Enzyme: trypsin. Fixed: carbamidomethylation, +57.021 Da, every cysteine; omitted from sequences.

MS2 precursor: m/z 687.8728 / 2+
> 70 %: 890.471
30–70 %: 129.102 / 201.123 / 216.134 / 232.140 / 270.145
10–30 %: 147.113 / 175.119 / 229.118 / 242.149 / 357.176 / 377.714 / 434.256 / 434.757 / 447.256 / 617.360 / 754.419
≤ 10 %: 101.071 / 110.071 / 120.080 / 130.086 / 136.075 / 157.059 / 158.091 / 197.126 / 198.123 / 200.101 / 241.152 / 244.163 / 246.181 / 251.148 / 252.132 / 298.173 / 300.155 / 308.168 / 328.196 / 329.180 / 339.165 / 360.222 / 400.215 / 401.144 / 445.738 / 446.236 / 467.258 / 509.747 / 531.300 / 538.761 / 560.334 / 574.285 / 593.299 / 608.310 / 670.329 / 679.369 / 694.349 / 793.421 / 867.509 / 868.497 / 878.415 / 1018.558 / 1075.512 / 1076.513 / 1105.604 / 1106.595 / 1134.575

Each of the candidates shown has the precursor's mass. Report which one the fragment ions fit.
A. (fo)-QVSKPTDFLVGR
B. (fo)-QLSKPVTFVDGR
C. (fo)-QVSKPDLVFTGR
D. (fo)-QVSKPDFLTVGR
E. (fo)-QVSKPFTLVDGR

Select B ((fo)-QLSKPVTFVDGR). Matched b and y fragment ions: 3 for A, 13 for B, 3 for C, 3 for D and 4 for E.

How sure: 90%
Ions assigned:
ion	m/z
y1	175.119
y2	232.140
y4	446.236
y5	593.299
y6	694.349
y7	793.421
y8	890.471
y8 2+	445.738
y9	1018.558
y10	1105.604
b1	157.059
b2	270.145
b3	357.176
y1-NH3	158.091
b2-H2O	252.132
b3-H2O	339.165
b4-H2O	467.258
a2	242.149
a3	329.180
internal PV	197.126
internal SK-H2O	198.123
internal LS	201.123
internal SK	216.134
internal PVT	298.173
immonium Q	101.071
immonium F	120.080